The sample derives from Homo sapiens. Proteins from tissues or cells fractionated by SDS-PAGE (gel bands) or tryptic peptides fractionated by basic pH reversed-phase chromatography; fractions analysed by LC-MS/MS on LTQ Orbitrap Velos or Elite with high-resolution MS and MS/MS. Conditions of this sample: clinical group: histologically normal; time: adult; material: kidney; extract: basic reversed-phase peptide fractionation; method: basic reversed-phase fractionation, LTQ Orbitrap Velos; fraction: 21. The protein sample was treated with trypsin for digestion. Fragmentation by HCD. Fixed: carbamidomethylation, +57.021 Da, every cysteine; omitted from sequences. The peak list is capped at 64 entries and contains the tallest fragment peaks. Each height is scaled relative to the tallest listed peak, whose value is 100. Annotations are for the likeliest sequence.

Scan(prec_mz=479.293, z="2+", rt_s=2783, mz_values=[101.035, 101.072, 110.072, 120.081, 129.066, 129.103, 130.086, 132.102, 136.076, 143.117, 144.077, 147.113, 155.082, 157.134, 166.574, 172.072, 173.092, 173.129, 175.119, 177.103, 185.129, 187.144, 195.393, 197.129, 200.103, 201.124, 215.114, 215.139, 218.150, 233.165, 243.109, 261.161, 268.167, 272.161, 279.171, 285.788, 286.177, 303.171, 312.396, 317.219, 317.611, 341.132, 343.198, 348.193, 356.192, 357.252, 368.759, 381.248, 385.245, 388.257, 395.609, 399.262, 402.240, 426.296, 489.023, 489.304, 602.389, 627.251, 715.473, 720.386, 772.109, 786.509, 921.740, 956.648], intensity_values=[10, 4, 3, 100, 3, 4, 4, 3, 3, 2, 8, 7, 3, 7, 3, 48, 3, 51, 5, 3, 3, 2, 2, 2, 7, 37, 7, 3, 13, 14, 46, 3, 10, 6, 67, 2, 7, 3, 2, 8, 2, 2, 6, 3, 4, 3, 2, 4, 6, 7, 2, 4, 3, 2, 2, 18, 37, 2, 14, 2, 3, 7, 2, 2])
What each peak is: 101.04 [b1]; 129.10 [y1-H2O]; 130.09 [y1-NH3]; 144.08 [a2]; 147.11 [y1]; 155.08 [internal-TA-H2O]; 157.13 [internal-AL-CO]; 172.07 [b2]; 173.09 [internal-TA]; 185.13 [internal-AL]; 187.14 [internal-IT-CO]; 197.13 [internal-IT-H2O]; 201.12 [y2-NH3]; 215.11 [a3]; 215.14 [internal-IT]; 218.15 [y2]; 243.11 [b3]; 268.17 [internal-ITA-H2O]; 272.16 [internal-TAV]; 286.18 [internal-ITA]; 317.22 [y3]; 343.20 [internal-TAVA]; 356.19 [b4]; 385.25 [y8-NH3++]; 388.26 [y4]; 399.26 [internal-ALIT]; 489.30 [y5]; 602.39 [y6]; 715.47 [y7]; 786.51 [y8]
Peptide candidates:
1. [+43.0058]-GAALITAVAK | 99%
Molecular formula: C42H76N12O13 | Monoisotopic mass: 956.5655 Da | Bonds covered: 9 of 9 | From protein: Hexokinase HKDC1 (HKDC1, Q2TB90) | Protein positions: 899-908 | Measured neutral mass: 956.571 Da